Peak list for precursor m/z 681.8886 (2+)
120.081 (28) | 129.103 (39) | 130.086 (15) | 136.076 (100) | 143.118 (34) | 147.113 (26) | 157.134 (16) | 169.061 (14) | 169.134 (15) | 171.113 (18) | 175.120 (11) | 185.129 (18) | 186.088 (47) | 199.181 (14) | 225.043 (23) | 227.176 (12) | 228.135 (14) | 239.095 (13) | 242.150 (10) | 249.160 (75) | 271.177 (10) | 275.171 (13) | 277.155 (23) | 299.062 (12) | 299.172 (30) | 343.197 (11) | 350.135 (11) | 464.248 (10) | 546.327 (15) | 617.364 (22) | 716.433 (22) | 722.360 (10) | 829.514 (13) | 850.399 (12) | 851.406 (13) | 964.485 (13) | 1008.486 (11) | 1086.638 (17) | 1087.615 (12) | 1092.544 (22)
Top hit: LYADALVASALAGK, 99%
Molecular formula: C62H103N15O19 | Backbone bonds with an ion: 7 of 13 | Neutral mass: 1361.763 Da | Peptide ends: one end was not made by the enzyme | Order not fixed by the main ion series: L1-Y2, A3-A5, S9-L11, A12-G13
Annotation: 129.103: y1-H2O, 130.086: y1-NH3, 136.076: imm. Y, 147.113: y1, 242.150: int LAG, 249.160: a2, 275.171: y3, 277.155: b2, 343.197: int ASAL, 350.135: int YAD, 546.327: y6, 617.364: y7, 716.433: y8, 829.514: y9

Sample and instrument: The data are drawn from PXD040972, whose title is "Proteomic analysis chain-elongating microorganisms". Conditions of this sample: organism: Clostridium kluyveri-dominated enrichment culture; material: cell pellet; medium: mineral medium. Protein digestion was performed with trypsin. Which instrument and fragmentation? Q Exactive and HCD.